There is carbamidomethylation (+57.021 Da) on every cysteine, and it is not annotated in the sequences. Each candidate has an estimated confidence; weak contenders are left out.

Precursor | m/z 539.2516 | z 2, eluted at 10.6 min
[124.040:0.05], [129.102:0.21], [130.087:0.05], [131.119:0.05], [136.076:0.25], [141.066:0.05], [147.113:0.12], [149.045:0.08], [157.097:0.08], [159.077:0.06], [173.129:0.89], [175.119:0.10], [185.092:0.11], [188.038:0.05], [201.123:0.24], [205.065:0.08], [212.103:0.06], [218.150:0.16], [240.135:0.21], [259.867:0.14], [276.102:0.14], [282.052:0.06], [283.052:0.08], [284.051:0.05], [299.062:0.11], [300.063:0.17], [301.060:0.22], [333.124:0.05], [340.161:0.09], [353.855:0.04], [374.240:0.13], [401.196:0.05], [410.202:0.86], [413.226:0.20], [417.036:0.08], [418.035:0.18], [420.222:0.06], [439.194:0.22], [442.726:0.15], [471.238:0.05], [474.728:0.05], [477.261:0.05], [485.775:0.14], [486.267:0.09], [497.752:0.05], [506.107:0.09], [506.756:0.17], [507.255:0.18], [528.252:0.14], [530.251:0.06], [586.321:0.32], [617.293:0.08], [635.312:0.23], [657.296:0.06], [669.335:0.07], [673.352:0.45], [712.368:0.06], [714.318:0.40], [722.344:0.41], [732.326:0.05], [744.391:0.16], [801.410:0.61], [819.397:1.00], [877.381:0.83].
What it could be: {"TVYGEN[Deamidated]THR": 0.99}
Formula: C45H68N14O17
Theoretical neutral mass: 1076.4887 Da
Matched intensity: 29%
Backbone bonds with an ion: 6 of 8
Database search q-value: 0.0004
Observed mass: 1076.489 Da
Order not fixed by the main ion series: T1-V2, T7-H8
Peaks accounted for: 136.076 [immonium Y]; 173.129 [a2]; 175.119 [y1]; 201.123 [b2]; 413.226 [y3]; 439.194 [y7++]; 528.252 [y4]; 530.251 [prec-H2O++]; 657.296 [y5]; 714.318 [y6]; 877.381 [y7]

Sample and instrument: Proteins were proteolysed with trypsin. MS2 spectra: HCD, acquired on LTQ Orbitrap Elite.